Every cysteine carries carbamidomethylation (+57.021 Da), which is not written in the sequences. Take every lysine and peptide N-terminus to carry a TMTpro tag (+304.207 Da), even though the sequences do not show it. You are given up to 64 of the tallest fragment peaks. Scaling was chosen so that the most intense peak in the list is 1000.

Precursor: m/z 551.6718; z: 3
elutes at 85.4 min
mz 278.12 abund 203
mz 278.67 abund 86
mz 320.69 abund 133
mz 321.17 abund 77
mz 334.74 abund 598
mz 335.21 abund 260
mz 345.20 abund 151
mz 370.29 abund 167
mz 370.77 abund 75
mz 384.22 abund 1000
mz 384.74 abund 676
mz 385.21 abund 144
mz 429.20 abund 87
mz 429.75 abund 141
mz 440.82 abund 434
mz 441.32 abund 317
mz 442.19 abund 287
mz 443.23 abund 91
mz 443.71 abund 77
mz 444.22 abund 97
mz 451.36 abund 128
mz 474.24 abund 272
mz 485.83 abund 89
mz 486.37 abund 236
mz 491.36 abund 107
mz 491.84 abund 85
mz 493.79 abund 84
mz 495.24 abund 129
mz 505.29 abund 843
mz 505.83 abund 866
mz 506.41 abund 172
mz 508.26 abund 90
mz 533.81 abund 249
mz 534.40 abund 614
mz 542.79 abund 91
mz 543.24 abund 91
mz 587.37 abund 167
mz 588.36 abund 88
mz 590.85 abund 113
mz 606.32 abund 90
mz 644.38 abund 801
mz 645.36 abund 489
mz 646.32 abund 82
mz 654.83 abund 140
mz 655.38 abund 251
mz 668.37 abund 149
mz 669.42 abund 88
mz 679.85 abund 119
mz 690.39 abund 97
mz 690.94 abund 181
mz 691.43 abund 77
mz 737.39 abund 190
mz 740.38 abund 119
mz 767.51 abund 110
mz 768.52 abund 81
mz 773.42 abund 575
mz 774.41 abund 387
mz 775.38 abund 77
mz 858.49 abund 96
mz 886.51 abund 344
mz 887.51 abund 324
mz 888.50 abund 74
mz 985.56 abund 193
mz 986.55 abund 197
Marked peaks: y3 345.20, y4 474.24, y5 587.37, y6 644.38, y7 773.42, y8 886.51, y8^2 444.22, y9 985.56, y11^2 606.32, b3 668.37, b3^2 334.74, b4 767.51, b4^2 384.22, b5^2 440.82, b6^2 505.29, b7^2 533.81, b8^2 590.85, b9^2 655.38, b10^2 690.39
Plausible peptides:
#1 HLLVLEGLEAVR | confident
Mods: only the fixed ones
Molecular formula: C69[13C]7H130N18[15N]2O20
Monoisotopic mass: 1651.9946 Da
Error: -0.6 ppm
Matched intensity: 44%
Bonds covered: 9 of 11
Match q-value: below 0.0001
Precursor neutral mass: 1651.994 Da

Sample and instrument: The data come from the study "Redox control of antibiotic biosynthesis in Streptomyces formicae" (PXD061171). The analysed material came from Streptomyces formicae. Experimental condition: material: whole-cell biomass; medium: SFM agar; time: 5 days growth. Digestion protease: trypsin. The fragmentation method was CID, and the measurements were made on Orbitrap Eclipse. Fragment masses are of low resolution, good to about 0.5 m/z.